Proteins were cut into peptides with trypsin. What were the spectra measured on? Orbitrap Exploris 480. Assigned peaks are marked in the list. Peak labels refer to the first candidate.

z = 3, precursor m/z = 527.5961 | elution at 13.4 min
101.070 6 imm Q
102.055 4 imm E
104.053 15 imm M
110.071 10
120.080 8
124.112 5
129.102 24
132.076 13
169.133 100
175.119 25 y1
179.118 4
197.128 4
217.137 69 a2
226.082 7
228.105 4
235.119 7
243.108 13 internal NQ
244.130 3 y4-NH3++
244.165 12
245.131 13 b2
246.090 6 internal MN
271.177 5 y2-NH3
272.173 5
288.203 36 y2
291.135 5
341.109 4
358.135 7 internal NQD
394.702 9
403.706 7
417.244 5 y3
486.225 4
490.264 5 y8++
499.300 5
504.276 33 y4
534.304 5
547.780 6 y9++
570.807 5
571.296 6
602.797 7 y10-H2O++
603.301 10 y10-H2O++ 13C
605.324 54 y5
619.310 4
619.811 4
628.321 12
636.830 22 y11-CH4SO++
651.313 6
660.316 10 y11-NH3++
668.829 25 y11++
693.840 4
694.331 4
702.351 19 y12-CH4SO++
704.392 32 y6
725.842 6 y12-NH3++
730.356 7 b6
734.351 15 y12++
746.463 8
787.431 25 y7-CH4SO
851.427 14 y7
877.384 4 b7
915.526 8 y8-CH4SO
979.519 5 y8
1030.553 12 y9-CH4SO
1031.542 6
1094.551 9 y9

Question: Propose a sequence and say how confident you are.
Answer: LMNQDKM(ox)VTSELR
Estimated confidence: 99%

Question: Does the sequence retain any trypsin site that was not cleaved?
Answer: missed=1; after K6.